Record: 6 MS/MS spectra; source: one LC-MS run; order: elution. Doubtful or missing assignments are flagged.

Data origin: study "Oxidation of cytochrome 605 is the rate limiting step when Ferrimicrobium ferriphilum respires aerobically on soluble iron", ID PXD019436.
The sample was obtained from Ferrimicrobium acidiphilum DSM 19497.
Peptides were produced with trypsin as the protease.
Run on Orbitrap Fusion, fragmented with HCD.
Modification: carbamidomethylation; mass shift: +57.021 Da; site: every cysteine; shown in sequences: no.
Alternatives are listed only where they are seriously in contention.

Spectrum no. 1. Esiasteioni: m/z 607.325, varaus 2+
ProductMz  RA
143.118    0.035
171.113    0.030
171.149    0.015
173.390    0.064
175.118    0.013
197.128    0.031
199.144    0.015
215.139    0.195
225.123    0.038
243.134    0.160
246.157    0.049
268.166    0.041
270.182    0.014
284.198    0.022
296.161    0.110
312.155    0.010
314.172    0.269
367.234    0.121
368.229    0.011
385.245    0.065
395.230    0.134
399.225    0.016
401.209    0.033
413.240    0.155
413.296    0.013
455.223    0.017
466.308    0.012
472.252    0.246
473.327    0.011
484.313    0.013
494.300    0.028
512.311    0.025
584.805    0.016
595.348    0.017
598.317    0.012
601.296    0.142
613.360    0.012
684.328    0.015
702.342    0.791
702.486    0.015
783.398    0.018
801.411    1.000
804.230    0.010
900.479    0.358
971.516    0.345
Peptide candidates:
- ELAVVTEPEAR, 99%
Molecular formula: C52H88N14O19
Protein: FR47-like protein (FEAC_15860, A0A0D8FWM0)
Location: 212-222
Peak labels:
  175.118 y1
  246.157 y2
  472.252 y4
  601.296 y5
  702.342 y6
  801.411 y7
  401.209 y7++
  900.479 y8
  971.516 y9
  243.134 b2
  314.172 b3
  413.240 b4
  512.311 b5
  613.360 b6
  455.223 y4-NH3
  684.328 y6-H2O
  783.398 y7-H2O
  225.123 b2-H2O
  296.161 b3-H2O
  395.230 b4-H2O
  494.300 b5-H2O
  595.348 b6-H2O
  215.139 a2
  385.245 a4
  484.313 a5
  598.317 p-H2O++
  143.118 int. AV-CO
  171.113 int. AV
  171.149 int. VV-CO
  199.144 int. VV
  270.182 int. AVV
  284.198 int. LAV

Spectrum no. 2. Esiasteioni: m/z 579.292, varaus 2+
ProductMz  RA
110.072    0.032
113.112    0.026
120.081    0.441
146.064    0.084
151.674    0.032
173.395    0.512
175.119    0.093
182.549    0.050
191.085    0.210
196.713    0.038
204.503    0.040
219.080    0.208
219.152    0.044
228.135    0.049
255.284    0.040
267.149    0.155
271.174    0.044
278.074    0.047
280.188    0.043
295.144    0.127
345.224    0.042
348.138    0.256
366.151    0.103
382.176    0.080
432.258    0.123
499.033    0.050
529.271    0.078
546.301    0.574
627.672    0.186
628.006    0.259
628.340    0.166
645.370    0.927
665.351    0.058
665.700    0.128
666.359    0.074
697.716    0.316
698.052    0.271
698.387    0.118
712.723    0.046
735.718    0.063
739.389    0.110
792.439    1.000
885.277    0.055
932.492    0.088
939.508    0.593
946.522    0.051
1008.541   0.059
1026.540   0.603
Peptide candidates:
- MSFFVNSGIR, 99%
Molecular formula: C52H80N14O14S
Protein: Methylmalonyl-CoA mutase (scpA2, A0A0D8FXC8)
Location: 216-225
Peak labels:
  175.119 y1
  345.224 y3
  432.258 y4
  546.301 y5
  645.370 y6
  792.439 y7
  939.508 y8
  1026.540 y9
  219.080 b2
  366.151 b3
  271.174 y2-NH3
  529.271 y5-NH3
  628.340 y6-NH3
  348.138 b3-H2O
  191.085 a2
  267.149 int. FF-CO
  295.144 int. FF
  382.176 int. SFF
  120.081 Imm-F

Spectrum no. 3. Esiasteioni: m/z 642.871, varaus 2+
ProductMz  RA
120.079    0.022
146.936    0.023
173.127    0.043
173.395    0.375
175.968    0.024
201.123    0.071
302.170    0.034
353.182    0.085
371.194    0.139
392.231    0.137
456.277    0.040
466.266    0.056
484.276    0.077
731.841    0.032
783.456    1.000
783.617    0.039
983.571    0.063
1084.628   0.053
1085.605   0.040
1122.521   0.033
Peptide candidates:
- SLTSIPPIMGLR, 90%
Molecular formula: C57H101N15O16S
Protein: Imidazolonepropionase (hutI, A0A0D8FUI9)
Location: 292-303
Peak labels:
  783.456 y7
  392.231 y7++
  983.571 y9
  1084.628 y10
  201.123 b2
  302.170 b3
  371.194 b4-H2O
  484.276 b5-H2O
  173.127 a2

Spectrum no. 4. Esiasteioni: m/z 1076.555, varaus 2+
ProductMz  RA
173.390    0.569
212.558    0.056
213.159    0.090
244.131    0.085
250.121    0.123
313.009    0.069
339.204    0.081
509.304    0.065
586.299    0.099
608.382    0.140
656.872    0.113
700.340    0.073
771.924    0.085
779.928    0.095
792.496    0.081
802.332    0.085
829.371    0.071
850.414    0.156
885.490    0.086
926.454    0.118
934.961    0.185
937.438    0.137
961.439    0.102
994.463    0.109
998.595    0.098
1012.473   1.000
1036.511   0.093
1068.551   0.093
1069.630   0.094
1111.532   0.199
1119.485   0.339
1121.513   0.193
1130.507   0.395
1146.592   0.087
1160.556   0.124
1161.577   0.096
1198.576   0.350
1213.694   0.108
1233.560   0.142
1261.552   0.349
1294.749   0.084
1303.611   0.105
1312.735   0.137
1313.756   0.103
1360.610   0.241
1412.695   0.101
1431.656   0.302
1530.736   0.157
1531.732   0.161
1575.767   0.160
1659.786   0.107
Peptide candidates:
- LGLPLQVAVMGCNVNGPGEAR, 90%
Molecular formula: C91H154N28O28S2
Protein: 4-hydroxy-3-methylbut-2-en-1-yl diphosphate synthase (flavodoxin) (ispG, A0A0D8FYI6)
Location: 297-317
Peak labels:
  586.299 y6
  700.340 y7
  1130.507 y11
  1261.552 y12
  1360.610 y13
  1431.656 y14
  1530.736 y15
  934.961 y18++
  792.496 b8
  926.454 y18-NH3++
  339.204 int. PLQ
  608.382 int. PLQVAV
  1531.732 y15 M+1

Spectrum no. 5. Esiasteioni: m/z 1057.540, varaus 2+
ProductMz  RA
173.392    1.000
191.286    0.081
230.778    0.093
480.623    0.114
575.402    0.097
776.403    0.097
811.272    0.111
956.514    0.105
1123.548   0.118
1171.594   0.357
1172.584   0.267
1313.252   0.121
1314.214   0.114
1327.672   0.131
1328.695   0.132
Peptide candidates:
- VMDLAASVGVPMIGLNDGAGAR, 60%
Peak labels:
  1327.672 y14
  1171.594 b12

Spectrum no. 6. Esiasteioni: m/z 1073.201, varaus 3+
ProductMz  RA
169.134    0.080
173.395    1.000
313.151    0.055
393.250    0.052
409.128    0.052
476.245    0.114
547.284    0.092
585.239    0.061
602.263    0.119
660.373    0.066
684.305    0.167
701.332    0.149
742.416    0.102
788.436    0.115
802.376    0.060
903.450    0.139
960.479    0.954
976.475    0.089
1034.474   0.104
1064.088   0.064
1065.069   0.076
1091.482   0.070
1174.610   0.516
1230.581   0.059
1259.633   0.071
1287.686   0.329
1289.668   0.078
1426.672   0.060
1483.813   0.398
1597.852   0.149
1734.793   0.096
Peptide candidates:
- GNDIAMVFQDPMTSLNPVLTIGDQIAETAR, 90%
Molecular formula: C138H225N37O47S2
Protein: Glutathione import ATP-binding protein GsiA (gsiA2, A0A0D8FYC1)
Location: 88-117
Peak labels:
  476.245 y4
  547.284 y5
  660.373 y6
  788.436 y7
  903.450 y8
  960.479 y9
  1174.610 y11
  1287.686 y12
  1483.813 y14
  742.416 y14++
  1597.852 y15
  602.263 b6
  701.332 b7
  976.475 b9
  1091.482 b10
  1734.793 b16
  585.239 b6-NH3
  684.305 b7-NH3